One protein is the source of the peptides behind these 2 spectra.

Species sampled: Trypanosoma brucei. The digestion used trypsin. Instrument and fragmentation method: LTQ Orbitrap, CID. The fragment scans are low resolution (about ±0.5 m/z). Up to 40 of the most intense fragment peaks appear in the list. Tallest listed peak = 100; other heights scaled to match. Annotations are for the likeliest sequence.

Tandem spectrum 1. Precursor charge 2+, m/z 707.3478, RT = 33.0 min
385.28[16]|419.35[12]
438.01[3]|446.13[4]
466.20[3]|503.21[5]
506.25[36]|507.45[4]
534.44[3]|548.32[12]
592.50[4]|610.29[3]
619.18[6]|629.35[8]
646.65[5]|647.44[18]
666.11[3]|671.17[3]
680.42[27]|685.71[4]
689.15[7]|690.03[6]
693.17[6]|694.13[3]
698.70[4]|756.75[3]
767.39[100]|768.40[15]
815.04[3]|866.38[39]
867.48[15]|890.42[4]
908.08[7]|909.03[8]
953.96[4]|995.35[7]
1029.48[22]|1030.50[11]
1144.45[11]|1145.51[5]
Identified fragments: 419.35 y3; 506.25 y4; 680.42 y5; 767.39 y6; 866.38 y7; 1029.48 y8; 1144.45 y9; 385.28 b4; 548.32 b5; 647.44 b6; 995.35 b9; 890.42 b8-18; 629.35 b6-18 or y10(2+); 768.40 y6 iso1; 867.48 y7 iso1; 1030.50 y8 iso1; 1145.51 y9 iso1
Call: VGLDYVSC[+71.0371]SPFR
Posterior probability: 90%

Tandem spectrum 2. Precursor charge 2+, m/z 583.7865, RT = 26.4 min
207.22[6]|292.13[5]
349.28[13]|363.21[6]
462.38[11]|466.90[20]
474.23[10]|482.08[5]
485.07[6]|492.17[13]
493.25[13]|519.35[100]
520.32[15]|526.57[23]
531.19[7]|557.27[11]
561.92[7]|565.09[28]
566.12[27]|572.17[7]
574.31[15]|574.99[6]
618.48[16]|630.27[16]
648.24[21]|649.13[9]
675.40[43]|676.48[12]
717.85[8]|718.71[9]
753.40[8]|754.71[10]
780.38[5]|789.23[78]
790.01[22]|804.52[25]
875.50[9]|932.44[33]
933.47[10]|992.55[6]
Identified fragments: 349.28 y2; 462.38 y3; 519.35 y4; 618.48 y5; 675.40 y6; 804.52 y7; 875.50 y8; 932.44 y9; 466.90 y9(2+); 292.13 b3; 363.21 b4; 492.17 b5; 648.24 b7; 992.55 b10; 474.23 b5-18; 531.19 b6-18; 630.27 b7-18; 207.22 a2; 574.99 precursor-18(2+); 520.32 y4 iso1; 649.13 b7 iso1; 676.48 y6 iso1; 933.47 y9 iso1
Call: SFGAEGVGLC[+71.0371]R
Posterior probability: 90%

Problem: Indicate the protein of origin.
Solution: Pyruvate, phosphate dikinase (Tb11.02.4150, Q385E1).

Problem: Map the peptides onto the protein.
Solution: SFGAEGVGLCR (577-587), VGLDYVSCSPFR (872-883).

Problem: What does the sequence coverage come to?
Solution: covered=23; length=913 residues; coverage=3%